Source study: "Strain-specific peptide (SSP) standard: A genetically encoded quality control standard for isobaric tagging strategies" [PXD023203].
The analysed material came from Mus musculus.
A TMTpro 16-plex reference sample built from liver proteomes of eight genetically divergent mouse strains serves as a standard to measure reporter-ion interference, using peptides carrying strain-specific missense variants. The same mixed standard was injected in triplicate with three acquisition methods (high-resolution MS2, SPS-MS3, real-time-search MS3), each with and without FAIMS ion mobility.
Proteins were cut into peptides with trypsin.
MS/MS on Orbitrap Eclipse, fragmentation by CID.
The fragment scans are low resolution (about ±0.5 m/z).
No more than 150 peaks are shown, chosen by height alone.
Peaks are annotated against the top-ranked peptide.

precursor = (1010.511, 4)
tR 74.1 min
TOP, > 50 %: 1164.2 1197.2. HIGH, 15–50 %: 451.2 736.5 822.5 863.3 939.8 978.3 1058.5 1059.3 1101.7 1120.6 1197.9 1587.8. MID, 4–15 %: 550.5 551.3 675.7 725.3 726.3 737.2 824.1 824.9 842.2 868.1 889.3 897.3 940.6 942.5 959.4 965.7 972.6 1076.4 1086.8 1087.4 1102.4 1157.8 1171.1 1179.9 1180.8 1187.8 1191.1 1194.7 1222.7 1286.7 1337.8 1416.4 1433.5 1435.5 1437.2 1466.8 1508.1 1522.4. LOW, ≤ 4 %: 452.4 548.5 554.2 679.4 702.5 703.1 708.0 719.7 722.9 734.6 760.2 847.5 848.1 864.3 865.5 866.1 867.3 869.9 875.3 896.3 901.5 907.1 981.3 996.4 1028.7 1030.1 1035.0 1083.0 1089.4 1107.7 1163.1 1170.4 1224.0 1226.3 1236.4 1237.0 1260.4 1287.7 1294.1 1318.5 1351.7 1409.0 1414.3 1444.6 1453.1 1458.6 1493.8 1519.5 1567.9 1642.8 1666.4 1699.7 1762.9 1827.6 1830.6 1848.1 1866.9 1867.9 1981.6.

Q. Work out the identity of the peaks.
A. y(1) at 451.2, y(1)+i at 452.4, y(2) at 550.5, y(4) at 736.5, b(6)^2 at 822.5, b(14)^3 at 824.9, b(15)^3 at 863.3, y(5) at 865.5, b(18)^3 at 978.3, b(20)^3 at 1059.3, b(11)^2 at 1087.4, y(24)^3 at 1101.7, y(7) at 1107.7, b(23)^3 at 1164.2, y(18)^2 at 1170.4, b(24)-H2O^3 at 1191.1, b(24)^3 at 1197.2, y(8) at 1222.7, b(15)^2 at 1294.1, y(9) at 1337.8, b(16)^2 at 1351.7, b(18)^2 at 1466.8, b(20)^2 at 1587.8, y(14) at 1866.9, y(14)+i at 1867.9

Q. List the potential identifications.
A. (+304.21)-K(+304.21)K(+304.21)EDDDGEIDDGEIDDDDLEEGEVK(+304.21) (0.99)

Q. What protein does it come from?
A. Zinc finger CCCH domain-containing protein 18 (Zc3h18, Q0P678), residues 183 to 207.

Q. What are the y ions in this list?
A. y1, y2, y4, y5, y7, y8, y9, y14, y18 and y24.